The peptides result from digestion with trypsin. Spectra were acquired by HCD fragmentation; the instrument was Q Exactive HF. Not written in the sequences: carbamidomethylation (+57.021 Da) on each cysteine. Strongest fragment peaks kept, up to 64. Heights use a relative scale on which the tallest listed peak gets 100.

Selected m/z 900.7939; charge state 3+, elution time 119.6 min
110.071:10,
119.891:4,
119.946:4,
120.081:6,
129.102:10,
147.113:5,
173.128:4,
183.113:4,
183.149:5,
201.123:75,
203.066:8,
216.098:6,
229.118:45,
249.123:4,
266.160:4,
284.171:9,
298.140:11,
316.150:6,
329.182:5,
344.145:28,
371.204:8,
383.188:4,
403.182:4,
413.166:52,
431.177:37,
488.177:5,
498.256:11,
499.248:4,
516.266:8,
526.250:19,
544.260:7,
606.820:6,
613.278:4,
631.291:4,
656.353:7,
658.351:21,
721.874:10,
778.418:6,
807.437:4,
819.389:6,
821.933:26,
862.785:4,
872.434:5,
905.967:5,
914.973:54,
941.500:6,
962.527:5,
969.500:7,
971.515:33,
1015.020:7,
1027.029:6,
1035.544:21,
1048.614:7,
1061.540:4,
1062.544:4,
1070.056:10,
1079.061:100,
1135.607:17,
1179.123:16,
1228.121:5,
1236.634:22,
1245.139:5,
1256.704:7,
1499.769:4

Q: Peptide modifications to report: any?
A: No, none to report.

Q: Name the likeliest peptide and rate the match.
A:
1. DLDSISQLWSLMVSRPVDSSLSHK 99%

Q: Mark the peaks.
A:
- 147.113: y1
- 284.171: y2
- 371.204: y3
- 658.351: y6
- 969.500: y9
- 606.820: y11++
- 656.353: y12++
- 721.874: y13++
- 778.418: y14++
- 821.933: y15++
- 971.515: y17++
- 1035.544: y18++
- 1079.061: y19++
- 1135.607: y20++
- 1179.123: y21++
- 1236.634: y22++
- 229.118: b2
- 344.145: b3
- 431.177: b4
- 544.260: b5
- 631.291: b6
- 872.434: b8
- 914.973: b16++
- 129.102: y1-H2O
- 266.160: y2-H2O
- 1027.029: y18-NH3++
- 1070.056: y19-H2O++
- 1228.121: y22-NH3++
- 413.166: b4-H2O
- 526.250: b5-H2O
- 613.278: b6-H2O
- 905.967: b16-H2O++
- 201.123: a2
- 316.150: a3
- 403.182: a4
- 516.266: a5
- 203.066: int. DS
- 216.098: int. SQ
- 329.182: int. ISQ
- 110.071: imm H

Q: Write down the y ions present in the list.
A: y1, y2, y3, y6, y9, y11, y12, y13, y14, y15, y17, y18, y19, y20, y21 and y22.

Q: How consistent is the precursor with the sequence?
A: Using the theoretical m/z of 900.7936, one obtains an error of +0.4 ppm.

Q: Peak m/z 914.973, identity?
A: The peak at m/z 914.973 comes from b16++, that is, the first 16 residues (DLDSISQLWSLMVSRP), charge 2+.